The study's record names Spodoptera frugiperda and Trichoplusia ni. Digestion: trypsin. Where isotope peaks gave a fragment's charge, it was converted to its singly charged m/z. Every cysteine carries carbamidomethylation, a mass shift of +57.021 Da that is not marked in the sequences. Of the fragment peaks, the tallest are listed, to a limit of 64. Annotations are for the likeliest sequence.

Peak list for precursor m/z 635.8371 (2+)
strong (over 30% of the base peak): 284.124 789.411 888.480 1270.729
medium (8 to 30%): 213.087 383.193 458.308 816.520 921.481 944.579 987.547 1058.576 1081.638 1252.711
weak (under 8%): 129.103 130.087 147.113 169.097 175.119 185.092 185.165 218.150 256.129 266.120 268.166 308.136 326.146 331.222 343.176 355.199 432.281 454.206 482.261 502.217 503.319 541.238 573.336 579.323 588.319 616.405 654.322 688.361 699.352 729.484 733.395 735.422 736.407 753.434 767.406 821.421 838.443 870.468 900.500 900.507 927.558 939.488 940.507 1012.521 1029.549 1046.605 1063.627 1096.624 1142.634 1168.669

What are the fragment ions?
175.119,y1 +R
458.308,y4 +AVI
573.336,y5 +D
688.361,y6 +D
789.411,y7 +T
888.480,y8 +V
987.547,y9 +V
1058.576,y10 +A
213.087,b2 +DP
284.124,b3 +A
383.193,b4 +V
482.261,b5 +V
870.468,y8-H2O
185.092,a2
256.129,a3
355.199,a4
169.097,int. PA
268.166,int. PAV

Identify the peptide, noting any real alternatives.
DPAVVTDDAVIR
Confidence in the match: 99%
Alternative assignments: none found

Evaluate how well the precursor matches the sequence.
Using the theoretical m/z of 635.8355, one obtains an error of +2.5 ppm.